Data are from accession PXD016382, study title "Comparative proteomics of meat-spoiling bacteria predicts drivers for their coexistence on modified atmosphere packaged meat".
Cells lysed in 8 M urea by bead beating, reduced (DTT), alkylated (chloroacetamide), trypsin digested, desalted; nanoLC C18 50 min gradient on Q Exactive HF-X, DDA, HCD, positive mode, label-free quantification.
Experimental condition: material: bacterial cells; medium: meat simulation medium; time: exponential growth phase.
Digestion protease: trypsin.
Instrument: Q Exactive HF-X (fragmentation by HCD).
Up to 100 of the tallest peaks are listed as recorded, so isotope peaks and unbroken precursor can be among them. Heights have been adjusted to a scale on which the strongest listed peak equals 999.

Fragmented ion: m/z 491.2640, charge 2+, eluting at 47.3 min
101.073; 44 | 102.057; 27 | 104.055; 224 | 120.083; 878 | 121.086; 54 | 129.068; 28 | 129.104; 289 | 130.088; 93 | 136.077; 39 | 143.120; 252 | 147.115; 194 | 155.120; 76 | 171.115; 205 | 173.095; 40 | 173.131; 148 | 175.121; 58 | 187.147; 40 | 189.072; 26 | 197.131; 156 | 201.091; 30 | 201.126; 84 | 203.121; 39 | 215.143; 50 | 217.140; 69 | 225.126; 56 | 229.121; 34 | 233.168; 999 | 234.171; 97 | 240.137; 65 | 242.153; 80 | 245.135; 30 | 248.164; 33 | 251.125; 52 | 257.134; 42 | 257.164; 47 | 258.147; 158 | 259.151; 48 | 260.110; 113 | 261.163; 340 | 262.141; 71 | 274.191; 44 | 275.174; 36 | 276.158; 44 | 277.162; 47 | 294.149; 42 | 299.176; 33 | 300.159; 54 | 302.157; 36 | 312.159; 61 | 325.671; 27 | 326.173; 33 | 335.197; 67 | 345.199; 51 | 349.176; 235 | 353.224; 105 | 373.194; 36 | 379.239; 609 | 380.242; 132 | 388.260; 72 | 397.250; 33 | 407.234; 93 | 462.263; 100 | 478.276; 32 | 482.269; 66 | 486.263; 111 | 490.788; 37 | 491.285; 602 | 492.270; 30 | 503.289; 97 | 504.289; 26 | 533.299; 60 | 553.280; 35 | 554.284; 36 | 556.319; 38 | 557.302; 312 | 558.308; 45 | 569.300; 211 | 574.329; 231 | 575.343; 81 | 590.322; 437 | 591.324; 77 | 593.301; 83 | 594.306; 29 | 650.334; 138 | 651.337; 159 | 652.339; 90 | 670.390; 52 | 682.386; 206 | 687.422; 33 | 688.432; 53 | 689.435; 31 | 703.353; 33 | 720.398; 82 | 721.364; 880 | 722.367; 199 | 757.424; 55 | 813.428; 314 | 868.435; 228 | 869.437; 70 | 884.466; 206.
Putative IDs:
#1 LFMGALSDK, probability 0.99
Mods: none
Chemical formula: C44H72N10O13S
Calculated monoisotopic mass: 980.5001 Da
Bonds covered: 8 of 8
Protein's organism: Leuconostoc gelidum
Identified fragments: y1 at 147.115 | y2 at 262.141 | y3 at 349.176 | y4 at 462.263 | y5 at 533.299 | y6 at 590.322 | y7 at 721.364 | y8 at 868.435 | b2 at 261.163 | y1-H2O at 129.104 | y1-NH3 at 130.088 | y5-H2O^2 at 258.147 | y7-H2O at 703.353 | a2 at 233.168 | int(GA-CO) at 101.073 | int(GA) at 129.068 | int(LS-CO) at 173.131 | int(MG) at 189.072 | int(LS) at 201.126 | int(GAL) at 242.153 | int(MGA) at 260.110 | int(MGAL) at 373.194 | immonium M at 104.055 | immonium F at 120.083 | immonium F 13C at 121.086 | a2 13C at 234.171 | y6 13C at 591.324 | y7 13C at 722.367 | y8 13C at 869.437